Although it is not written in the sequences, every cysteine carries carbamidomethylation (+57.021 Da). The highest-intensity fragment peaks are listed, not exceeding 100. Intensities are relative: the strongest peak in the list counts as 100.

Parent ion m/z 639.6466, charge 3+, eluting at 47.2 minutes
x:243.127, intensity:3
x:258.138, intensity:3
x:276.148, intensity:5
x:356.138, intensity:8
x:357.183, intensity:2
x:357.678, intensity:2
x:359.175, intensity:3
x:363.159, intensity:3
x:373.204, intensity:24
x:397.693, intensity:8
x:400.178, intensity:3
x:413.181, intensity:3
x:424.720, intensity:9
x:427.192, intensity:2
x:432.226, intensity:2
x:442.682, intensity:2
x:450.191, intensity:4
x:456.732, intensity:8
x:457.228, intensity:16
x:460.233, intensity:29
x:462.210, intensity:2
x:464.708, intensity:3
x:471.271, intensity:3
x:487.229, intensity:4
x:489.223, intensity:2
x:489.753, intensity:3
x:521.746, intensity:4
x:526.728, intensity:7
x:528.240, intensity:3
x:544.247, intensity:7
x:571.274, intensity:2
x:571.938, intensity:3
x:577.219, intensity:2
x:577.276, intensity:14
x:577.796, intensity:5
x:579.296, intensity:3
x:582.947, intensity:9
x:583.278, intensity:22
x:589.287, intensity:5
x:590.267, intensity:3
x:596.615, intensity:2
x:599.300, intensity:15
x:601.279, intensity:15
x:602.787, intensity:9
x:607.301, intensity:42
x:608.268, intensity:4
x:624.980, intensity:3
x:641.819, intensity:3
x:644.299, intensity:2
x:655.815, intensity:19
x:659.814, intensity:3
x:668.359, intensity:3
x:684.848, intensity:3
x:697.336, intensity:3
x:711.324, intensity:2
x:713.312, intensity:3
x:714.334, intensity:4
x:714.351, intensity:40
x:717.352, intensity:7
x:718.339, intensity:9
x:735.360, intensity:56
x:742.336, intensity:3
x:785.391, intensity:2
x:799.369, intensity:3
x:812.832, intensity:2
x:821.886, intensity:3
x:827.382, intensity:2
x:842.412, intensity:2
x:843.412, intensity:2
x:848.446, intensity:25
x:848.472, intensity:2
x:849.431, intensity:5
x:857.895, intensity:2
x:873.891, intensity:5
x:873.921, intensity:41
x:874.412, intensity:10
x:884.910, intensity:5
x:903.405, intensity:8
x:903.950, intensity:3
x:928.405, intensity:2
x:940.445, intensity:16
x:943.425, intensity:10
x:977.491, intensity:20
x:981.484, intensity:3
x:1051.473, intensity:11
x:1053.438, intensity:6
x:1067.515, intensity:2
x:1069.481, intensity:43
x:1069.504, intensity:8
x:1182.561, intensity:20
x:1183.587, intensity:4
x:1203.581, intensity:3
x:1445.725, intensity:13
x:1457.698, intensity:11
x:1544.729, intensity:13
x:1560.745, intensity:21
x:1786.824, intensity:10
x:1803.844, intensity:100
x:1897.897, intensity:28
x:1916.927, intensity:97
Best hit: IGWDKNPEELQFSPEK [99%]
Modified residues: none; Theoretical neutral mass: 1915.9316 Da; Precursor error: -7.1 ppm; Explained intensity: 69%; Backbone bonds with an ion: 12 of 15; Measured neutral mass: 1915.918 Da; Order not fixed by the main ion series: K5-N6, P7-E8, E15-K16
Peak identities:
258.14 y2-H2O
276.15 y2
357.18 b3
357.68 b6++
359.18 y6-H2O++
373.20 y3
397.69 b7-NH3++
424.72 y7++
460.23 y4
462.21 b8-NH3++
487.23 int(GWDK)
526.73 b9-NH3++
544.25 int(WDKN)
582.95 y14+++
583.28 b5-NH3
589.29 y5-H2O
590.27 y5-NH3
607.30 y5
655.82 b11++
697.34 b6-NH3
714.35 b6
717.35 y6-H2O
718.34 y6-NH3
735.36 y6
848.45 y7
873.92 y14++
940.45 b8
977.49 y8
1051.47 b9-H2O
1069.50 b9
1182.56 b10
1203.58 y10
1445.73 y12
1457.70 b12
1544.73 b13
1560.75 y13
1786.82 y15-NH3
1803.84 y15
1916.93 precursor

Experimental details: Proteins were proteolysed with trypsin.